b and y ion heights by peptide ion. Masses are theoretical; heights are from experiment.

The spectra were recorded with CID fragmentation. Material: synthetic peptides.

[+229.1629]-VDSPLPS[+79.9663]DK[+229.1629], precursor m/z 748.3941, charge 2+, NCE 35
329.239 14 b1
376.276 100 y1
378.181 3 y4^2
434.723 2 y5^2
444.266 74 b2
483.249 2 y6^2
491.303 27 y2
526.765 1 y7^2
531.298 24 b3
584.278 3 y8^2
628.350 11 b4
658.301 16 y3
741.434 17 b5
755.354 6 y4
838.487 6 b6
868.438 11 y5
965.491 10 y6
1005.486 5 b7
1052.523 20 y7
1120.512 19 b8
1167.550 6 y8

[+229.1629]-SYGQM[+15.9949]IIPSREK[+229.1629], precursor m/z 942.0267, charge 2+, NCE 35
317.202 3 b1
376.276 10 y1
480.266 6 b2
505.318 5 y2
536.340 1 y7^2
537.287 5 b3
661.419 6 y3
665.346 10 b4
689.871 1 b10^2
748.451 9 y4
754.392 11 b11^2
783.929 9 y11^2
812.381 7 b5
845.504 100 y5
925.465 20 b6
958.588 21 y6
1038.549 52 b7
1071.672 9 y7
1135.602 1 b8
1218.708 6 y8
1346.766 1 y9
1378.735 3 b10
1403.788 7 y10
1507.778 13 b11
1566.851 5 y11

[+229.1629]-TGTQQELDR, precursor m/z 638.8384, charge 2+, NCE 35
290.146 3 y2
331.218 10 b1
388.239 7 b2
403.230 27 y3
445.222 5 y7^2
489.287 15 b3
532.273 6 y4
617.346 58 b4
660.331 5 y5
745.404 26 b5
788.390 6 y6
874.447 62 b6
889.437 6 y7
946.459 29 y8
987.531 18 b7
1102.558 100 b8